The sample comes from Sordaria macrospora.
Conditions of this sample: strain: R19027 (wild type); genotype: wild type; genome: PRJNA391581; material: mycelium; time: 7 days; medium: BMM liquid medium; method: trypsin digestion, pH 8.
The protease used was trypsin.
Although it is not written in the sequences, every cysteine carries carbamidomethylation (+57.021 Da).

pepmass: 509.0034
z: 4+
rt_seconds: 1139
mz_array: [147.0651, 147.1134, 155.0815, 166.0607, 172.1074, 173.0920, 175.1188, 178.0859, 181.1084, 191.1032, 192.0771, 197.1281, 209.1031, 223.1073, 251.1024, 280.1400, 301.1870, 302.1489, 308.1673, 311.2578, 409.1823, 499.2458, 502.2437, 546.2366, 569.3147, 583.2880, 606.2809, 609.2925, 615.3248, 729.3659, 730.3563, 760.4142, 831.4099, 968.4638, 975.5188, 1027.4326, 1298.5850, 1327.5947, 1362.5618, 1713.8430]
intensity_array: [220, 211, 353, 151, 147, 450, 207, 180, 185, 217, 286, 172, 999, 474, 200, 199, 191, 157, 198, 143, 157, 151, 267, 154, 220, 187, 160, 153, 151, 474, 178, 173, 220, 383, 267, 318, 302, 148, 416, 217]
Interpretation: AHAEHAASHDTAKLPGFTAT (0.90)
PTMs: none | Theoretical neutral mass: 2031.9763 Da | Error: +4.0 ppm | Share of listed intensity explained: 30% | Cleavages seen: 6 of 19 | From protein: CsbD-like domain-containing protein (SMACR_07519, A0A8S8ZYG0) | Residues: 44-63 | Species: Sordaria macrospora | Residues whose order the peaks leave open: A1-H2, A6-D10, T11-T18, A19-T20
Annotated peaks: y_2-H2O at 173.0920; a_2 at 181.1084; y_2 at 191.1032; b_2 at 209.1031; b_3 at 280.1400; int(TAK) at 301.1870; int(PGF) at 302.1489; b_4 at 409.1823; b_5 at 546.2366; b_10 at 1027.4326